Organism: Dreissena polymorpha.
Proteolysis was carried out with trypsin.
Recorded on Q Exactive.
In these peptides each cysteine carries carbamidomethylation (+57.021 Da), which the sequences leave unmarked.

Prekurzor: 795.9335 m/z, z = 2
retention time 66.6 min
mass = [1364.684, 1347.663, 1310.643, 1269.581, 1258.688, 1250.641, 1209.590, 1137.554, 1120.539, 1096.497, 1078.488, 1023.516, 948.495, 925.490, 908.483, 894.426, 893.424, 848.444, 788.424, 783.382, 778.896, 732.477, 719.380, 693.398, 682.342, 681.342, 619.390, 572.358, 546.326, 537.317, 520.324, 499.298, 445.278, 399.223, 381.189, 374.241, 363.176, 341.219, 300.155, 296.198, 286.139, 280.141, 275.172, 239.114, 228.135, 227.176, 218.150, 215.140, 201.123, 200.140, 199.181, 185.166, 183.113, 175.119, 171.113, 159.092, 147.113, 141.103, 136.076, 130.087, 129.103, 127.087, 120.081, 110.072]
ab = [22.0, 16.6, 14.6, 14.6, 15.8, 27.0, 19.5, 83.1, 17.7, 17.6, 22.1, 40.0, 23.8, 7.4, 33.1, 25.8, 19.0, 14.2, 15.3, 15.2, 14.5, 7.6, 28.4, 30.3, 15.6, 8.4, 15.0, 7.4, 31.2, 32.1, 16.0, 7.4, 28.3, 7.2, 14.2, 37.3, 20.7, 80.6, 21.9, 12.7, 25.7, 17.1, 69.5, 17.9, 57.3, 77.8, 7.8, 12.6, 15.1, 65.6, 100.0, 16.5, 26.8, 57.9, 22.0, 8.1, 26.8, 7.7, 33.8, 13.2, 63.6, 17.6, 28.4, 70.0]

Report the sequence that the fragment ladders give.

The neutral mass of the precursor (m/z 795.9335, 2+) is 1589.852 Da.

y series, C-terminal residue first, counted from water plus a proton (19.018):
y1 147.113: +128.095 = K
y2 218.150: +71.037 = A
y3 275.172: +57.022 = G
y4 374.241: +99.069 = V
y5 445.278: +71.037 = A
y6 546.326: +101.048 = T
y7 693.398: +147.072 = F
y9 908.483: +215.085 = a gap that may be N + T, or Q + S (this step gives no order)
y10 1023.516: +115.033 = D
y11 1137.554: +114.038 = N
y12 1250.641: +113.087 = L/I
y13 1364.684: +114.043 = N
From the end of the y ladder to the whole peptide (MH+): 226.18 = tentatively L/I + L/I

b series | from N-terminus | start H+ (1.007):
b2 227.176: +226.169 = tentatively L/I + L/I
b3 341.219: +114.043 = N

Sequence with mass gaps: [gap 226.169]NLND[gap 215.085]FTAVGAK. Any L could be I.

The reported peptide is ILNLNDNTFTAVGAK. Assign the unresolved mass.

226.169 = IL (calculated 226.168)
215.085 = NT (calculated 215.091)
Total: 1589.841 Da calculated, 1589.852 Da from the precursor.

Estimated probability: 0.90
Identified fragments: 199.181 is a2 | 1137.554 is y11 | 341.219 is b3 | 227.176 is b2 | 275.172 is y3 | 200.140 is y2-H2O | 129.103 is y1-H2O | 228.135 is LN internal | 1023.516 is y10 | 374.241 is y4 | 908.483 is y9 | 546.326 is y6 | 693.398 is y7 | 120.081 is immonium F | 445.278 is y5 | 1250.641 is y12 | 147.113 is y1 | 1364.684 is y13 | 171.113 is AV internal | 1120.539 is y11-NH3 | 1347.663 is y13-NH3 | 201.123 is y2-NH3 | 130.087 is y1-NH3 | 218.150 is y2